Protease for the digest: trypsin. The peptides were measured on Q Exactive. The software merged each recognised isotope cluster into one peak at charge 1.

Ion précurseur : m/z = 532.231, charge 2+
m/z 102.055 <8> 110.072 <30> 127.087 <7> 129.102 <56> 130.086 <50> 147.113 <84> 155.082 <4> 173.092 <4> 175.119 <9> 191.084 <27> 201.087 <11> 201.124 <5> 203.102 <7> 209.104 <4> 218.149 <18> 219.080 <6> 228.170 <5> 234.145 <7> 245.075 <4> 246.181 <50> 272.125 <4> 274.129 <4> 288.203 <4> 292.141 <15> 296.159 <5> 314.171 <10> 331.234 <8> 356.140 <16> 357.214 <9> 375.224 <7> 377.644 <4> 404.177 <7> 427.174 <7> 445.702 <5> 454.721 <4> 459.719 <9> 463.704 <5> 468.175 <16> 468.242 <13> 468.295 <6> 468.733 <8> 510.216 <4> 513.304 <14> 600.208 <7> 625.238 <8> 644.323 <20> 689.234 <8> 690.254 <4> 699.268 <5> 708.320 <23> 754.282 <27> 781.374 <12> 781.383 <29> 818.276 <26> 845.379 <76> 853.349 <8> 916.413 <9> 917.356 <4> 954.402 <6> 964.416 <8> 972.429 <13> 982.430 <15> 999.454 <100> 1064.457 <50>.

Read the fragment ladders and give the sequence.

Taking the precursor at m/z 532.231 with its charge of 2+, we get a neutral mass of 1062.447 Da.

The y-ion series, read from the C-terminus, with a start of 19.018 (water plus a proton):
y1 147.113: +128.095 = K
y2 246.181: +99.068 = V
y3 375.224: +129.043 = E
y 708.320: +333.096 = perhaps M(+15.99) + W (order unknown)
y 845.379: +137.059 = H
y 916.413: +71.034 = A
Final y -> MH+: 147.04 = M(+15.99)

For the b series, read from the N-terminus and start from a proton (1.007):
b2 219.080: +218.073 = perhaps A + M(+15.99), or M + S (order unknown)
b3 356.140: +137.060 = H
b4 427.174: +71.034 = A
b6 689.234: +262.060 = perhaps D + M(+15.99) (order unknown)
b7 818.276: +129.042 = E
b8 917.356: +99.080 = V
MH+ - H2O - last b ion: 128.09 = K

From these steps alone: M[+15.9949]AHA[262.060 Da]EVK.

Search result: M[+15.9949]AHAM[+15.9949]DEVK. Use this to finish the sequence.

- M[+15.9949]D: calculated 262.062, observed 262.060
Whole peptide: calculated 1062.447 Da, measured 1062.447.

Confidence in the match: 99%
Peak identities: 147.113 -> y1 | 246.181 -> y2 | 375.224 -> y3 | 708.320 -> y6 | 845.379 -> y7 | 916.413 -> y8 | 219.080 -> b2 | 356.140 -> b3 | 427.174 -> b4 | 689.234 -> b6 | 818.276 -> b7 | 917.356 -> b8 | 129.102 -> y1-H2O | 130.086 -> y1-NH3 | 228.170 -> y2-H2O | 357.214 -> y3-H2O | 644.323 -> y6-CH4SO | 781.383 -> y7-CH4SO | 155.082 -> b2-CH4SO | 292.141 -> b3-CH4SO | 625.238 -> b6-CH4SO | 754.282 -> b7-CH4SO | 853.349 -> b8-CH4SO | 191.084 -> a2 | 209.104 -> internal AH | 245.075 -> internal DE | 102.055 -> immonium E | 110.072 -> immonium H